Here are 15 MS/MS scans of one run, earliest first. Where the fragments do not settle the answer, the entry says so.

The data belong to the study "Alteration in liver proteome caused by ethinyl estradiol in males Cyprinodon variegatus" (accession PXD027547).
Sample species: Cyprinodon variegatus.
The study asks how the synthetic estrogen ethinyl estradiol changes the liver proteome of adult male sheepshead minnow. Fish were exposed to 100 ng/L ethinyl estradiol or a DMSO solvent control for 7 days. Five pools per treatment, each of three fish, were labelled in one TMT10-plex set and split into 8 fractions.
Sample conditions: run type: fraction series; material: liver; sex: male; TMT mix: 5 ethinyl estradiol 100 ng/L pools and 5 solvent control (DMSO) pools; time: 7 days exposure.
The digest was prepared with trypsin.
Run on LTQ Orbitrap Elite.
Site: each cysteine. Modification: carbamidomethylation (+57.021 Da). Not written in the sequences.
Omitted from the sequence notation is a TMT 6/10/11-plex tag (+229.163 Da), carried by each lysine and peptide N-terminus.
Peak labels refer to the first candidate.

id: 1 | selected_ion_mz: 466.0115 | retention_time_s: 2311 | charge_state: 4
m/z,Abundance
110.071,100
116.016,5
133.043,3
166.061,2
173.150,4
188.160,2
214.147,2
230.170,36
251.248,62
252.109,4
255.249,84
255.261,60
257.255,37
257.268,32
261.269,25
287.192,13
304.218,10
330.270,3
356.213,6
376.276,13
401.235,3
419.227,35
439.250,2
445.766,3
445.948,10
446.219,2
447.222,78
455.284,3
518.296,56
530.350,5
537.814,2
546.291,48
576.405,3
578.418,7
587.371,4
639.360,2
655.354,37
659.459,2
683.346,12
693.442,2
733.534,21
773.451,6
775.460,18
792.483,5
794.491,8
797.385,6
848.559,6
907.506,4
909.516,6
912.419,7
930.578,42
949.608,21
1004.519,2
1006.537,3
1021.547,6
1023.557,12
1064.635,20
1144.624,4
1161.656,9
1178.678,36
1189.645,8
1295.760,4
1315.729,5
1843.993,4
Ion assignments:
| m/z | ion |
|---|---|
| 376.276 | y1 |
| 733.534 | y2 |
| 848.559 | y3 |
| 949.608 | y4 |
| 1064.635 | y5 |
| 1178.678 | y6 |
| 1315.729 | y7 |
| 439.250 | y7+++ |
| 287.192 | b1 |
| 447.222 | b2 |
| 546.291 | b3 |
| 683.346 | b4 |
| 797.385 | b5 |
| 912.419 | b6 |
| 1161.656 | y6-NH3 |
| 419.227 | a2 |
| 518.296 | a3 |
| 655.354 | a4 |
| 252.109 | int HN |
| 110.071 | imm H |
| 133.043 | imm C(cam) |
| 230.170 | whole tag |
Hits:
#1 GCVHNDTDKK (99%)

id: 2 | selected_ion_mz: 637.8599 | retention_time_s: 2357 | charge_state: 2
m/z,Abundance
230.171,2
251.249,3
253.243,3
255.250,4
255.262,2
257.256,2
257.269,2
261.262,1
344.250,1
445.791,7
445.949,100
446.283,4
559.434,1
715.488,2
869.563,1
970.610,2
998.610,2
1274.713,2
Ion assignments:
| m/z | ion |
|---|---|
| 715.488 | b2 |
| 869.563 | b4 |
| 998.610 | b5 |
| 559.434 | a1 |
| 970.610 | a5 |
| 1274.713 | p |
| 230.171 | whole tag |
Hits:
#1 KQPGESGN (90%)

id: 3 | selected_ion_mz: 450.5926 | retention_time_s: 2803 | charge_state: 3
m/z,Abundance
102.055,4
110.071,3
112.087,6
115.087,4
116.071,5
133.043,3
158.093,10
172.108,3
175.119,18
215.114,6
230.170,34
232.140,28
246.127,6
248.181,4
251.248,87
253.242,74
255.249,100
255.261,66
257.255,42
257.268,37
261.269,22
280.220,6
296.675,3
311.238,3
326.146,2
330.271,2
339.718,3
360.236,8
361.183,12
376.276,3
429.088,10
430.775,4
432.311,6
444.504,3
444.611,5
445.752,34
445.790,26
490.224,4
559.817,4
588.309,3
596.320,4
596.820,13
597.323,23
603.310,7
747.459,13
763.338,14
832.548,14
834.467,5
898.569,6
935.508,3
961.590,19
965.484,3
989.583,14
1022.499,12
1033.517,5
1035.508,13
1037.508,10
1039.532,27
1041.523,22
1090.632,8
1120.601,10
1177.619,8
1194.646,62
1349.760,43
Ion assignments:
| m/z | ion |
|---|---|
| 175.119 | y1 |
| 232.140 | y2 |
| 361.183 | y3 |
| 490.224 | y4 |
| 603.310 | y5 |
| 763.338 | y6 |
| 747.459 | b2 |
| 430.775 | b3++ |
| 989.583 | b4 |
| 559.817 | b5++ |
| 158.093 | y1-NH3 |
| 215.114 | y2-NH3 |
| 832.548 | a3 |
| 961.590 | a4 |
| 1349.760 | p |
| 102.055 | imm E |
| 112.087 | imm R-NH3 |
| 133.043 | imm C(cam) |
| 230.170 | whole tag |
Hits:
#1 KCLEEGR (90%)

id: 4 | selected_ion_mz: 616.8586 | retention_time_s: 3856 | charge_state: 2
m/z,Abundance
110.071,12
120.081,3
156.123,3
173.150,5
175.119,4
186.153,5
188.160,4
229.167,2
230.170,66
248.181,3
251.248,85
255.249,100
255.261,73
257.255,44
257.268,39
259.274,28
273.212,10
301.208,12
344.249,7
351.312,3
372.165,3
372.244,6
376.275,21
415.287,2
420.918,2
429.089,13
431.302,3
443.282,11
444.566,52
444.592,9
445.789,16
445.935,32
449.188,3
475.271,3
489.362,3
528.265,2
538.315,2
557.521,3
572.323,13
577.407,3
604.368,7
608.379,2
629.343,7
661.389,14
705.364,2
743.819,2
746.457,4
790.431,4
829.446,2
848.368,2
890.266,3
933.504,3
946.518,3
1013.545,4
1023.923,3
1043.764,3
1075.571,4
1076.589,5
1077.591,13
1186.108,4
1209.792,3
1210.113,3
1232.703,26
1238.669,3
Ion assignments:
| m/z | ion |
|---|---|
| 376.275 | y1 |
| 604.368 | y3 |
| 661.389 | y4 |
| 790.431 | y5 |
| 301.208 | b1 |
| 372.244 | b2 |
| 443.282 | b3 |
| 572.323 | b4 |
| 629.343 | b5 |
| 273.212 | a1 |
| 344.249 | a2 |
| 415.287 | a3 |
| 1232.703 | p |
| 230.170 | whole tag |
Hits:
#1 AAAEGPMK (90%)

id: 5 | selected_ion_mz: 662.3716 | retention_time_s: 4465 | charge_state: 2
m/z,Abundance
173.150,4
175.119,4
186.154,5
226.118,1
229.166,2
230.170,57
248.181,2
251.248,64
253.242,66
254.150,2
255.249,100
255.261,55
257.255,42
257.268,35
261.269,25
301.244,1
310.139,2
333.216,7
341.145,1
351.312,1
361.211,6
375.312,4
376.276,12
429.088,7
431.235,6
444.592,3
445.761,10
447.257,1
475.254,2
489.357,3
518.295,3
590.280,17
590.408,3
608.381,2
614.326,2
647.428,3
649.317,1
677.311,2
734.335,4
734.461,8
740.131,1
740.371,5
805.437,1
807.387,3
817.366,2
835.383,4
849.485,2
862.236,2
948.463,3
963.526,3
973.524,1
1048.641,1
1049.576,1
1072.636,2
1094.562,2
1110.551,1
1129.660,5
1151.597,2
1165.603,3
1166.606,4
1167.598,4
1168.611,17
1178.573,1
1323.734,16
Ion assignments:
| m/z | ion |
|---|---|
| 376.276 | y1 |
| 489.357 | y2 |
| 590.408 | y3 |
| 647.428 | y4 |
| 734.461 | y5 |
| 849.485 | y6 |
| 963.526 | y7 |
| 361.211 | b1 |
| 475.254 | b2 |
| 590.280 | b3 |
| 677.311 | b4 |
| 734.335 | b5 |
| 835.383 | b6 |
| 948.463 | b7 |
| 817.366 | b6-H2O |
| 333.216 | a1 |
| 447.257 | a2 |
| 649.317 | a4 |
| 807.387 | a6 |
| 1323.734 | p |
| 230.170 | whole tag |
Hits:
#1 MNDSGTLK (90%)

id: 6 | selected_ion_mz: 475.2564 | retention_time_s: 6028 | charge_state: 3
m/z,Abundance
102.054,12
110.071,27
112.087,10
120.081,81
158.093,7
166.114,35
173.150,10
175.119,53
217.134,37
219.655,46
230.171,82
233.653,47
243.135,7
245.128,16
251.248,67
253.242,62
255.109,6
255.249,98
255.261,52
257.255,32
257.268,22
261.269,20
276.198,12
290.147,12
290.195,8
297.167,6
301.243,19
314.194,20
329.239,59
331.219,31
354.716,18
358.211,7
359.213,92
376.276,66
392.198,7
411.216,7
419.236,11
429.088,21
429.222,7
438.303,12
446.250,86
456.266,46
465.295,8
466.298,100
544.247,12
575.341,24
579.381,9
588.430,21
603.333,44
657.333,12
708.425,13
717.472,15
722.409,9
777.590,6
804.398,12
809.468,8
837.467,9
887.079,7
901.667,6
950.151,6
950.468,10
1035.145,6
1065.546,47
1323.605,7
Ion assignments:
| m/z | ion |
|---|---|
| 175.119 | y1 |
| 331.219 | y2 |
| 166.114 | y2++ |
| 446.250 | y3 |
| 411.216 | y6++ |
| 1065.546 | y8 |
| 359.213 | b1 |
| 456.266 | b2 |
| 603.333 | b3 |
| 158.093 | y1-NH3 |
| 314.194 | y2-NH3 |
| 429.222 | y3-NH3 |
| 544.247 | y4-NH3 |
| 657.333 | y5-NH3 |
| 804.398 | y6-NH3 |
| 575.341 | a3 |
| 392.198 | int PFF |
| 102.054 | imm E |
| 112.087 | imm R-NH3 |
| 120.081 | imm F |
| 230.171 | whole tag |
Hits:
#1 EPFFLDDRR (99%)

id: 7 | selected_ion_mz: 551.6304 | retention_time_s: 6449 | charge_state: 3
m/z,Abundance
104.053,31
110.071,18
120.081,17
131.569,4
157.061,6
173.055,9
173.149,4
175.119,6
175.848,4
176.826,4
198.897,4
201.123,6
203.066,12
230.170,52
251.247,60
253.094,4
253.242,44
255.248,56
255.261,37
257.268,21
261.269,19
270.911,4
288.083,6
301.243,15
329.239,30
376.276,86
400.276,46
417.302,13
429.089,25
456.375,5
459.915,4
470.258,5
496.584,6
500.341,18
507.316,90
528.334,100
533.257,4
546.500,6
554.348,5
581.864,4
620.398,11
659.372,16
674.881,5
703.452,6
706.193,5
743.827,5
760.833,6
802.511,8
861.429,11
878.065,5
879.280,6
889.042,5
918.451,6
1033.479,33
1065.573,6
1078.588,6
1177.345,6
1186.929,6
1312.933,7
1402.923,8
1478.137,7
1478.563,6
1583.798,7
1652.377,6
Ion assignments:
| m/z | ion |
|---|---|
| 376.276 | y1 |
| 507.316 | y2 |
| 620.398 | y3 |
| 329.239 | b1 |
| 400.276 | b2 |
| 528.334 | b3 |
| 659.372 | b4 |
| 861.429 | b6 |
| 918.451 | b7 |
| 1033.479 | b8 |
| 301.243 | a1 |
| 500.341 | a3 |
| 173.055 | int DG |
| 203.066 | int SD |
| 288.083 | int DGD |
| 104.053 | imm M |
| 230.170 | whole tag |
Hits:
#1 VAQMSDGDLMK (99%)

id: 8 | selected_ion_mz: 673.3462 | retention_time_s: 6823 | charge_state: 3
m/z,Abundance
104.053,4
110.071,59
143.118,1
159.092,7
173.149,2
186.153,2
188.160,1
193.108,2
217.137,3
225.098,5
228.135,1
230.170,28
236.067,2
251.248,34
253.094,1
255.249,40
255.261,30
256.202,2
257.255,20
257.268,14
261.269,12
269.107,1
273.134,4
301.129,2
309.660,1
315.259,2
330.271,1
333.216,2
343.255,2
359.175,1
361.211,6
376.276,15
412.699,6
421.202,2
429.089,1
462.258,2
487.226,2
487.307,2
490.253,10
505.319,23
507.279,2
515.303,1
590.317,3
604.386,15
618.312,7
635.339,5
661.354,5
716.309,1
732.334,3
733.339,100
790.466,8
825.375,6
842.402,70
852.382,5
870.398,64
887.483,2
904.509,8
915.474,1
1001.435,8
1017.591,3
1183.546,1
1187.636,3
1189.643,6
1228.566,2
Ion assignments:
| m/z | ion |
|---|---|
| 376.276 | y1 |
| 505.319 | y2 |
| 604.386 | y3 |
| 790.466 | y4 |
| 904.509 | y5 |
| 1017.591 | y6 |
| 361.211 | b1 |
| 490.253 | b2 |
| 618.312 | b3 |
| 733.339 | b4 |
| 870.398 | b5 |
| 1001.435 | b6 |
| 1228.566 | b8 |
| 487.307 | y2-H2O |
| 887.483 | y5-NH3 |
| 716.309 | b4-NH3 |
| 852.382 | b5-H2O |
| 333.216 | a1 |
| 462.258 | a2 |
| 590.317 | a3 |
| 842.402 | a5 |
| 225.098 | int DH-CO |
| 228.135 | int IN |
| 253.094 | int DH |
| 269.107 | int HM |
| 273.134 | int NW-CO |
| 301.129 | int NW |
| 359.175 | int MIN |
| 104.053 | imm M |
| 110.071 | imm H |
| 159.092 | imm W |
| 230.170 | whole tag |
Hits:
#1 MEQDHMINWVEK (99%)

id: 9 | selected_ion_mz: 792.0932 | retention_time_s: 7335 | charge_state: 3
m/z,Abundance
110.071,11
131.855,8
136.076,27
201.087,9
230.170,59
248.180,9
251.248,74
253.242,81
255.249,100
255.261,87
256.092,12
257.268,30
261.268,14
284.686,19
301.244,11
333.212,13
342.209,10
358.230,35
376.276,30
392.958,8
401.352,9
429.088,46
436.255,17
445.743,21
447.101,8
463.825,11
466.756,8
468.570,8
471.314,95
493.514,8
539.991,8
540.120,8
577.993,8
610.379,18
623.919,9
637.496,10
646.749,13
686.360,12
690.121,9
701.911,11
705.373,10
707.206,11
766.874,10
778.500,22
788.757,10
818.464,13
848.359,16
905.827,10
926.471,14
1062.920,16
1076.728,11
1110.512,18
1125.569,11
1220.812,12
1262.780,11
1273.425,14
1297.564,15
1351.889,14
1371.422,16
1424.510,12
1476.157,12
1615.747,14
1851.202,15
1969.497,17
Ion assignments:
| m/z | ion |
|---|---|
| 376.276 | y1 |
| 610.379 | y3 |
| 926.471 | y6 |
| 358.230 | b1 |
| 471.314 | b2 |
| 778.500 | b5 |
| 230.170 | whole tag |
Hits:
#1 QIPPLQNAEVESNDSFK (90%)

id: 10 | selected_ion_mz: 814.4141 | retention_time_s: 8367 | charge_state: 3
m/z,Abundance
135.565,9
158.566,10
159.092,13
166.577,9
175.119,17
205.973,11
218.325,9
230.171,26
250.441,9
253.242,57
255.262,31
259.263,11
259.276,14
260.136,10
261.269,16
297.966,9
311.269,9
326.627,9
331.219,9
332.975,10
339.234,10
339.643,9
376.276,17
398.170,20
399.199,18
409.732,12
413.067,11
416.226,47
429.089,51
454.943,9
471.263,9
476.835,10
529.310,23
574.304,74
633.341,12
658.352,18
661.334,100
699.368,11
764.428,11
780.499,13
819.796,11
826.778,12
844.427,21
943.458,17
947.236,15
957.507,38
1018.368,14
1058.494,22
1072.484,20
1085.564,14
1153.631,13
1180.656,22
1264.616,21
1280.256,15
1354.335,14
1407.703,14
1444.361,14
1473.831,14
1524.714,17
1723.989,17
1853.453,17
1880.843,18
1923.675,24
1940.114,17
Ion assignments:
| m/z | ion |
|---|---|
| 175.119 | y1 |
| 416.226 | y4 |
| 529.310 | y5 |
| 658.352 | y6 |
| 844.427 | y7 |
| 957.507 | y8 |
| 1085.564 | y9 |
| 331.219 | b1 |
| 574.304 | b3 |
| 661.334 | b4 |
| 943.458 | b7 |
| 1058.494 | b8 |
| 399.199 | y4-NH3 |
| 1180.656 | y10-H2O |
| 633.341 | a4 |
| 398.170 | int PQGD |
| 159.092 | imm W |
| 230.171 | whole tag |
Hits:
#1 TQDSPQGDANLQLWELPSGR (99%)

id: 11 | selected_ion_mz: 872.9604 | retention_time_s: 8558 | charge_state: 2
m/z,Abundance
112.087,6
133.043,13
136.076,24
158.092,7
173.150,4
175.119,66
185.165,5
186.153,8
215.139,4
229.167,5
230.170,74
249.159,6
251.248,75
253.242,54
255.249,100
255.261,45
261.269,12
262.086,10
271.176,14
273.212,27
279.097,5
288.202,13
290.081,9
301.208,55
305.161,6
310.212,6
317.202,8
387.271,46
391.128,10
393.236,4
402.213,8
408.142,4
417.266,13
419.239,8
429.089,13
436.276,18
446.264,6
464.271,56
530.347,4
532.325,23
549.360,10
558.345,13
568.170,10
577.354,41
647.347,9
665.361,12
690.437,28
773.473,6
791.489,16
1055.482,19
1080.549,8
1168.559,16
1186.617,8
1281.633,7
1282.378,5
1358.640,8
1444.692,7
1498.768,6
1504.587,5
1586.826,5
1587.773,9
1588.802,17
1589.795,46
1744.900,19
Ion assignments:
| m/z | ion |
|---|---|
| 175.119 | y1 |
| 288.202 | y2 |
| 387.271 | y3 |
| 665.361 | y5 |
| 1055.482 | y8 |
| 1168.559 | y9 |
| 1281.633 | y10 |
| 1444.692 | y11 |
| 301.208 | b1 |
| 464.271 | b2 |
| 577.354 | b3 |
| 690.437 | b4 |
| 791.489 | b5 |
| 1080.549 | b7 |
| 1358.640 | b9 |
| 158.092 | y1-NH3 |
| 271.176 | y2-NH3 |
| 647.347 | y5-H2O |
| 446.264 | b2-H2O |
| 773.473 | b5-H2O |
| 273.212 | a1 |
| 436.276 | a2 |
| 549.360 | a3 |
| 1744.900 | p |
| 215.139 | int LT |
| 262.086 | int TC |
| 279.097 | int YD |
| 290.081 | int CE |
| 391.128 | int TCE |
| 408.142 | int EYD |
| 568.170 | int CEYD |
| 112.087 | imm R-NH3 |
| 133.043 | imm C(cam) |
| 136.076 | imm Y |
| 230.170 | whole tag |
Hits:
#1 AYILTCEYDVLR (99%)

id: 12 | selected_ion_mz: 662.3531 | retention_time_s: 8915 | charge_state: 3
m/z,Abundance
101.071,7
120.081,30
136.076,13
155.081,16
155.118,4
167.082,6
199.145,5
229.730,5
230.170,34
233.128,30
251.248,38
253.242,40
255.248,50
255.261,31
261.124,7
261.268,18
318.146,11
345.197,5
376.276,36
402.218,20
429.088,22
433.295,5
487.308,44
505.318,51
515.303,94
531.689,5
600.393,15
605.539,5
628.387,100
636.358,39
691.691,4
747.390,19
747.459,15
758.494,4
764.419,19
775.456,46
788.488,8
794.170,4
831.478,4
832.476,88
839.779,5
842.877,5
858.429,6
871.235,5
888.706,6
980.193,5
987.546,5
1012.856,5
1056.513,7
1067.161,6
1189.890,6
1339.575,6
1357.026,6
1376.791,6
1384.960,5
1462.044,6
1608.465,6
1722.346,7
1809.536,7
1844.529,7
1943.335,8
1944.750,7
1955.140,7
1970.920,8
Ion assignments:
| m/z | ion |
|---|---|
| 376.276 | y1 |
| 505.318 | y2 |
| 636.358 | y3 |
| 764.419 | y4 |
| 345.197 | b1 |
| 402.218 | b2 |
| 515.303 | b3 |
| 628.387 | b4 |
| 775.456 | b5 |
| 832.476 | b6 |
| 747.390 | y4-NH3 |
| 487.308 | a3 |
| 600.393 | a4 |
| 747.459 | a5 |
| 155.081 | int GP |
| 233.128 | int PY-CO |
| 261.124 | int PY |
| 318.146 | int GPY |
| 101.071 | imm Q |
| 120.081 | imm F |
| 136.076 | imm Y |
| 230.170 | whole tag |
Hits:
#1 DGLLFGPYEQMEK (99%)

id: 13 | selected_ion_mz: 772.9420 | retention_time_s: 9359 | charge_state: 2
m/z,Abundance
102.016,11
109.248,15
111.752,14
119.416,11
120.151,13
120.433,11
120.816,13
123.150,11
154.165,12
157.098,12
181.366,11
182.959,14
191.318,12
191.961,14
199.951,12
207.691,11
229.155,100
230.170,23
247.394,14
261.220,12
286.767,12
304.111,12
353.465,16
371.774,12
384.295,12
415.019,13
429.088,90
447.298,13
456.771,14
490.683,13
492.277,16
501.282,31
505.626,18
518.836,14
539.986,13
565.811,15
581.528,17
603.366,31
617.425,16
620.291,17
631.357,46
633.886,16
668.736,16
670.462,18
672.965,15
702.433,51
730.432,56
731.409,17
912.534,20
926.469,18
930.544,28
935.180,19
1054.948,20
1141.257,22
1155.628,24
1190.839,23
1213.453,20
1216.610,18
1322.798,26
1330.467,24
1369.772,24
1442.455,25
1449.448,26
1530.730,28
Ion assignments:
| m/z | ion |
|---|---|
| 229.155 | y2 |
| 631.357 | b5 |
| 730.432 | b6 |
| 930.544 | b8 |
| 912.534 | b8-H2O |
| 603.366 | a5 |
| 702.433 | a6 |
| 230.170 | whole tag |
Hits:
#1 LGGSSVVTLEGSPI (90%)

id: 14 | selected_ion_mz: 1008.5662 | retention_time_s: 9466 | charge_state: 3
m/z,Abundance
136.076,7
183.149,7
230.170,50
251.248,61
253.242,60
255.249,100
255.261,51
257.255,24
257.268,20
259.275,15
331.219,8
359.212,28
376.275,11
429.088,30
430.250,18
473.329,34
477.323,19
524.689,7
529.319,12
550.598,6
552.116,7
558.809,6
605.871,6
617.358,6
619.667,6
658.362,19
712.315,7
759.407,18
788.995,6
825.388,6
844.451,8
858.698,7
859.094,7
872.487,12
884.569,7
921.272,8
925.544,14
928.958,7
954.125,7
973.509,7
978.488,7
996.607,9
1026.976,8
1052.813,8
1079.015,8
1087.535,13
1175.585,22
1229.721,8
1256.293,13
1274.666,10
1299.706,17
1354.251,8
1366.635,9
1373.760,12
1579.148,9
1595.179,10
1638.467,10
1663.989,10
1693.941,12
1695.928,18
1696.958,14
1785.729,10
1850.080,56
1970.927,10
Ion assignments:
| m/z | ion |
|---|---|
| 376.275 | y1 |
| 477.323 | y2 |
| 359.212 | b1 |
| 430.250 | b2 |
| 529.319 | b3 |
| 658.362 | b4 |
| 759.407 | b5 |
| 872.487 | b6 |
| 331.219 | a1 |
| 136.076 | imm Y |
| 230.170 | whole tag |
Hits:
#1 EAVETITSDPLYYRPVAIALDTK (90%)

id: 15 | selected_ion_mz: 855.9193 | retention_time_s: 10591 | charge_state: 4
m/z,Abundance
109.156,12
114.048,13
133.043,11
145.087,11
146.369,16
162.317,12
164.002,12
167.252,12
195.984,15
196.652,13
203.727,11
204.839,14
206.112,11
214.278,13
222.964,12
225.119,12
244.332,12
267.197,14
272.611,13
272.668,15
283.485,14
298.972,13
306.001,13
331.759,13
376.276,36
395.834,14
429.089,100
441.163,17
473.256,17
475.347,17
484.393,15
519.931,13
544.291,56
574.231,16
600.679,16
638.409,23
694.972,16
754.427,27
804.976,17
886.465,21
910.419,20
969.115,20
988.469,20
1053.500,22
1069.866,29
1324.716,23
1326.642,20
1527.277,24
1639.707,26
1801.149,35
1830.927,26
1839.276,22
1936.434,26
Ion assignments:
| m/z | ion |
|---|---|
| 376.276 | y1 |
| 475.347 | y2 |
| 638.409 | y3 |
| 473.256 | b2 |
| 544.291 | b3 |
| 754.427 | b5 |
| 133.043 | imm C(cam) |
Hits:
#1 DQAPICPVDASGCFTSEVTDFAGQYVK (60%)